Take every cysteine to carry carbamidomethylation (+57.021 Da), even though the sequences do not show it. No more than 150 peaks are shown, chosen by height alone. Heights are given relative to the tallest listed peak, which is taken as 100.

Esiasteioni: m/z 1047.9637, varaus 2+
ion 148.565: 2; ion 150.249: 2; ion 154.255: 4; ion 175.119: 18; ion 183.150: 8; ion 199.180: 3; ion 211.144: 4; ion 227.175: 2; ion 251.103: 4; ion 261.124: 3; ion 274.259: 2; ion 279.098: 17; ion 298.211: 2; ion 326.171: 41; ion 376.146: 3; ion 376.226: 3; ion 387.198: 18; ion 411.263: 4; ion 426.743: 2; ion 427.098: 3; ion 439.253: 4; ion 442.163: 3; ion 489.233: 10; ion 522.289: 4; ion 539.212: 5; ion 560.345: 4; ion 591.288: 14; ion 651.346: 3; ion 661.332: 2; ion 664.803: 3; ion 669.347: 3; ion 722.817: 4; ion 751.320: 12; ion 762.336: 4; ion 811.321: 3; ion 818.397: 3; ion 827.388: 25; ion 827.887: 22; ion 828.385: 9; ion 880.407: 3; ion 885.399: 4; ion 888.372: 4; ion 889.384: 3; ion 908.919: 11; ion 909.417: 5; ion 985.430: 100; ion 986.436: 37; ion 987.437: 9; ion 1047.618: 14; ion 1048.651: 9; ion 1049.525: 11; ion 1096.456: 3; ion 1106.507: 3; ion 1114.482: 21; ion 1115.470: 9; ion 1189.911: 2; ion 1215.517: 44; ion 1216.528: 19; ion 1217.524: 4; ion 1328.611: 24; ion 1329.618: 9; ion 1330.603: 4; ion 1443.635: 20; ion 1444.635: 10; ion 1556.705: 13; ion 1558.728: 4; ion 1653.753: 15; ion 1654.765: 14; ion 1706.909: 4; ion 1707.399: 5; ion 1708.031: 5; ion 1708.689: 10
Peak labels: {"175.12": "y1+ +R", "387.20": "y3+ +PD", "591.29": "y5+ +GF", "751.32": "y6+ +C", "888.37": "y7+ +H", "985.43": "y8+ +P", "1114.48": "y9+ +E", "1215.52": "y10+ +T", "1328.61": "y11+ +L", "664.80": "y11++", "1443.64": "y12+ +D", "1556.71": "y13+ +L", "1653.75": "y14+ +P", "827.39": "y14++", "908.92": "y15++ +Y", "279.10": "b2+ +YD", "442.16": "b3+ +Y", "539.21": "b4+ +P", "880.41": "b7+ +LDL", "1096.46": "y9-H2O+", "251.10": "a2+", "183.15": "int PL-CO", "211.14": "int PL", "261.12": "int YP", "326.17": "int PLD", "439.25": "int PLDL", "489.23": "int DYPL", "669.35": "int PLDLTE", "827.89": "y14++ isotope", "828.39": "y14++ 2nd isotope", "909.42": "y15++ isotope", "986.44": "y8+ isotope", "987.44": "y8+ 2nd isotope", "1216.53": "y10+ isotope", "1217.52": "y10+ 2nd isotope", "1329.62": "y11+ isotope", "1444.64": "y12+ isotope", "1654.77": "y14+ isotope"}
Likeliest peptide: YDYPLDLTEPHCGFPDR
Assignment confidence: 99%
PTMs: only the fixed ones
Elemental formula: C94H131N23O30S
Calculated mass: 2093.9153 Da
Error: -1.2 ppm
Cleavages seen: 13 of 16
Protein match: Larval serum protein 1 alpha chain (Lsp1alpha, P11995)
Species: Drosophila melanogaster
Observed mass: 2093.913 Da
Order not fixed by the main ion series: Y1-D2, G13-F14, P15-D16

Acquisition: Source organism: Drosophila melanogaster. Proteins were proteolysed with trypsin. The instrument in this experiment was Q Exactive HF; ions were fragmented by HCD.